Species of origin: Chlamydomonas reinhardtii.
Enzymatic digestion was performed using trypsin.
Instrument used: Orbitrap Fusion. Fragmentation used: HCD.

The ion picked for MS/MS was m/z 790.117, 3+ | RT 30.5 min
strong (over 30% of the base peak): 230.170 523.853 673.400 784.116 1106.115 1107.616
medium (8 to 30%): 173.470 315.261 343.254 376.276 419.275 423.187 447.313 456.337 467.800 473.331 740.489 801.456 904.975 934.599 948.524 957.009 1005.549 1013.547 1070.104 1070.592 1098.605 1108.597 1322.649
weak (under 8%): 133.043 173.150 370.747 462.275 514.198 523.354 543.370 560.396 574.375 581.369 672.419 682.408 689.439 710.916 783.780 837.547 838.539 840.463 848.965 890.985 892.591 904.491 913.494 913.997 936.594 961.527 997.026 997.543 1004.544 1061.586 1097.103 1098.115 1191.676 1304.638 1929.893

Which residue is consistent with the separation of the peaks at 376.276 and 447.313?
The match is alanine (A): gap 71.037, residue mass 71.037.

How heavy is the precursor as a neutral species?
That works out to 2367.329 Da: (m/z − 1.00728) × 3.

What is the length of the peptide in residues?
Its length is 14 residues.

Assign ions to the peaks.
- 376.28: y1
- 447.31: y2
- 560.40: y3
- 689.44: y4
- 523.85: y5^2
- 581.37: y6^2
- 682.41: y7^2
- 710.92: y8^2
- 848.97: y10^2
- 913.49: y11^2
- 957.01: y12^2
- 1013.55: y13^2
- 343.25: b1
- 456.34: b2
- 543.37: b3
- 672.42: b4
- 801.46: b5
- 948.52: b6
- 1005.55: b7
- 1322.65: b9
- 840.46: b10^2
- 904.98: b11^2
- 961.53: b12^2
- 997.03: b13^2
- 673.40: y7-18^2
- 904.49: y11-18^2
- 1004.54: y13-18^2
- 1304.64: b9-18
- 315.26: a1
- 784.12: precursor-18^3
- 230.17: tag ion
- 914.00: y11^2 isotope

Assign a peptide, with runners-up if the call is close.
1. [TMT6plex]-ILSEEFGW[Oxidation]DK[TMT6plex]EIAK[TMT6plex] [90%]

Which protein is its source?
Elongation factor Tu, chloroplastic (CHLRE_12g516200v5, A8JHX9), residues 621 to 634.

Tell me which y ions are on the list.
y1, y2, y3, y4, y5, y6, y7, y8, y10, y11, y12 and y13.

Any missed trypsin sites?
Number missed: 1, directly after K10.